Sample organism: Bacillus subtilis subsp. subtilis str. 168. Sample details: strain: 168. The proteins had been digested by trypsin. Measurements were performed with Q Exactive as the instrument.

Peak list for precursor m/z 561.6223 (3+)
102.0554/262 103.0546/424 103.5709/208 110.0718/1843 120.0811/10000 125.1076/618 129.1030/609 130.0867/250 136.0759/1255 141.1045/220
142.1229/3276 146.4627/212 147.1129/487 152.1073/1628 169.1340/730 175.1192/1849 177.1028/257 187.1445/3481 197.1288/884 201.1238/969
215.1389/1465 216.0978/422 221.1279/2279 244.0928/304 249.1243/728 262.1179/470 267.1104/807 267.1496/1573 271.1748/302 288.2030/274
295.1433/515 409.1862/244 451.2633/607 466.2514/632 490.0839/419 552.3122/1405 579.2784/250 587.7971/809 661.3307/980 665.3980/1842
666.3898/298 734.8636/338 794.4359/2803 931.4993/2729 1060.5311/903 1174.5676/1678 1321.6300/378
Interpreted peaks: 175.1192 = y1 +R, 288.2030 = y2 +L, 451.2633 = y3 +Y, 552.3122 = y4 +T, 665.3980 = y5 +L, 794.4359 = y6 +E, 931.4993 = y7 +H, 466.2514 = y7²⁺, 1060.5311 = y8 +E, 1174.5676 = y9 +N, 587.7971 = y9²⁺, 1321.6300 = y10 +F, 661.3307 = y10²⁺, 734.8636 = y11²⁺ +F, 215.1389 = b2 +LT, 271.1748 = y2-NH3, 579.2784 = y9-NH3²⁺, 197.1288 = b2-H2O, 187.1445 = a2, 216.0978 = int(NE-CO), 221.1279 = int(TF-CO), 244.0928 = int(NE), 249.1243 = int(TF), 262.1179 = int(FN), 267.1104 = int(EH), 267.1496 = int(FF-CO), 295.1433 = int(FF), 409.1862 = int(FFN), 102.0554 = immonium E, 110.0718 = immonium H, 120.0811 = immonium F, 136.0759 = immonium Y
Matches:
- LTFFNEHELTYLR [0.99]
Modified residues: none | Chemical formula: C79H115N19O22 | Theoretical neutral mass: 1681.8464 Da | Share of listed intensity explained: 81% | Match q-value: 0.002 | Taxon: Bacillus subtilis | Measured neutral mass: 1681.845 Da | Order not fixed by the main ion series: L1-T2